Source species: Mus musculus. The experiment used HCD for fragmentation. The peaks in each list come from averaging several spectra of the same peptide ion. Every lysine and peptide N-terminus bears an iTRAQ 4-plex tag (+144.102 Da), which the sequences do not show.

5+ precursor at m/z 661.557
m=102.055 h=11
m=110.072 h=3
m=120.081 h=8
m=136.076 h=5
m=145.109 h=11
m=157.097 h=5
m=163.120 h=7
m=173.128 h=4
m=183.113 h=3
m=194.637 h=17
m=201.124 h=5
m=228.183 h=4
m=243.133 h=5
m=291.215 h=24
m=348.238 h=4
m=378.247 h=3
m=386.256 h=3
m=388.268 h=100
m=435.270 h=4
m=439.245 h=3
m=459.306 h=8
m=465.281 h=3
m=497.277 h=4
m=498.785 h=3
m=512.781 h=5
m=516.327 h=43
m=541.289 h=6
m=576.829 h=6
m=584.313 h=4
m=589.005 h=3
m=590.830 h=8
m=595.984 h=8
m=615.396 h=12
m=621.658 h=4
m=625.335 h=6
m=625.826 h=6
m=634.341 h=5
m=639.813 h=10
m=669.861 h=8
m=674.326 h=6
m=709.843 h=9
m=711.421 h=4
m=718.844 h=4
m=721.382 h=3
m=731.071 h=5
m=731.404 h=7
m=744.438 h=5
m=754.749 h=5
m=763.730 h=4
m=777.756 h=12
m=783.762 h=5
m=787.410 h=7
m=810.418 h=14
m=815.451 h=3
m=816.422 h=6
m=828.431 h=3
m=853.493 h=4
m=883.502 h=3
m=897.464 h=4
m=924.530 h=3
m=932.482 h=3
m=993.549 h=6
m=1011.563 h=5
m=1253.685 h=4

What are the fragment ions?
102.055  imm E
120.081  imm F
145.109  intact tag
157.097  GV internal
173.128  SL-CO internal
183.113  SL-H2O internal
194.637  y2++
201.124  SL internal
243.133  LE internal
291.215  y1
388.268  y2
439.245  b5-H3PO4++
459.306  y3
512.781  b6-H3PO4++
516.327  y4
541.289  b7-H3PO4++
590.830  b8-H3PO4++
615.396  y5
621.658  b13+++
634.341  b9-H3PO4++
639.813  b8++
669.861  b10-H3PO4++
674.326  b9-H2O++
709.843  b10-H2O++
718.844  b10++
744.438  y6
763.730  b17+++
787.410  b18+++
816.422  b19+++

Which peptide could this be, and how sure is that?
FKM(ox)PS(ph)FGVSAPGKPSLEASLEVGAPK, probability 99%

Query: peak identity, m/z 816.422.
What appears at m/z 816.422 is b19+++, namely the first 19 residues (FKMPSFGVSAPGKPSLEAS), charge 3+.

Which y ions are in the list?
y1, y2, y3, y4, y5 and y6.

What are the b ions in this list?
b8, b10, b13, b17, b18 and b19.